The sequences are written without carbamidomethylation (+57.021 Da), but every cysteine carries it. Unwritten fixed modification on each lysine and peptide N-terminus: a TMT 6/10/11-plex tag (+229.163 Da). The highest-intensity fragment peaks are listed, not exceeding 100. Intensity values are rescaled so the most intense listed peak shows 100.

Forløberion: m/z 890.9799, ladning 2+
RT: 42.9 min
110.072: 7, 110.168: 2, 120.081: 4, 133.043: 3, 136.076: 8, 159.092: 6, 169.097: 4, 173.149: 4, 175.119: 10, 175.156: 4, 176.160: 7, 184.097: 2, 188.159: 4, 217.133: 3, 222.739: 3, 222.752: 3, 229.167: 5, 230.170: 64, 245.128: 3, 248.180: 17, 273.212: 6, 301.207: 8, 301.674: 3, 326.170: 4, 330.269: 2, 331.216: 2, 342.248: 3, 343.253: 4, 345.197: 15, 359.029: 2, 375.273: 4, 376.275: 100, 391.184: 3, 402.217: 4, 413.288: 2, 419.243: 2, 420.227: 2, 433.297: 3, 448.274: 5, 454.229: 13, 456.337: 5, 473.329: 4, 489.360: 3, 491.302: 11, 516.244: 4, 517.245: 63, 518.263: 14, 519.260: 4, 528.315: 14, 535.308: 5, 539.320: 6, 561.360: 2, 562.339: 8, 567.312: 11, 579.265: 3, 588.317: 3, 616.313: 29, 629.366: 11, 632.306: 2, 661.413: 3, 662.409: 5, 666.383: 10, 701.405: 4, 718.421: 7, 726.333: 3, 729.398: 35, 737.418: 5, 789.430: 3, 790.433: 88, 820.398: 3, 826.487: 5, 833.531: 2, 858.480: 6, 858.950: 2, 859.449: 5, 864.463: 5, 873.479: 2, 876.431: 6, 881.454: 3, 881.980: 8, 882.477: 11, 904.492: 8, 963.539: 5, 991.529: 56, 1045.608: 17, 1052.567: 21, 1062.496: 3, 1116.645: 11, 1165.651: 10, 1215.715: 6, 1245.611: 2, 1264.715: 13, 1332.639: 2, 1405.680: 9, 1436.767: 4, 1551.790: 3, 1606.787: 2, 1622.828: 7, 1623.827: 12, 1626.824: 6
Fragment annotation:
- 376.275: y1
- 790.433: y5
- 230.170: intact tag
- 517.245: b3
- 991.529: b7
- 729.398: b5
- 616.313: b4
- 1052.567: y7
- 345.197: b1
- 1264.715: y9
- 491.302: y2
- 882.477: p-H2O^2+ isotope
- 1165.651: y8
- 1405.680: b11
- 136.076: imm Y
- 881.980: p-H2O^2+
- 562.339: y3
- 963.539: a7
- 701.405: a5
- 402.217: b2
- 1436.767: y11
- 588.317: a4
Likeliest peptide: DGDVIYVPMADK (confidence 0.99)
Chemical formula: C74[13C]8H131N15[15N]2O24S | Calculated monoisotopic mass: 1779.9483 Da | Precursor error: -1.7 ppm | Protein match: Polysaccharide export outer membrane protein (E8L03_20180, A0ABX6NK97) | Location: 265-276

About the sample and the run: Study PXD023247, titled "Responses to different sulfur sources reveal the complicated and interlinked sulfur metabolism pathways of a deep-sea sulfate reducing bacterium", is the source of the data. Origin (species): Oceanidesulfovibrio marinus. Cells lysed by sonication in 8 M urea; reduced, alkylated, trypsin digested; TMT labelled, pooled; high-pH reverse-phase fractionation; nanoLC-MS/MS on Q Exactive Plus, NSI positive mode, data-dependent acquisition. Experimental condition: run type: fraction series; strain: CS1; material: cells. Protease used: trypsin. Note that the data were acquired on Q Exactive Plus with HCD fragmentation.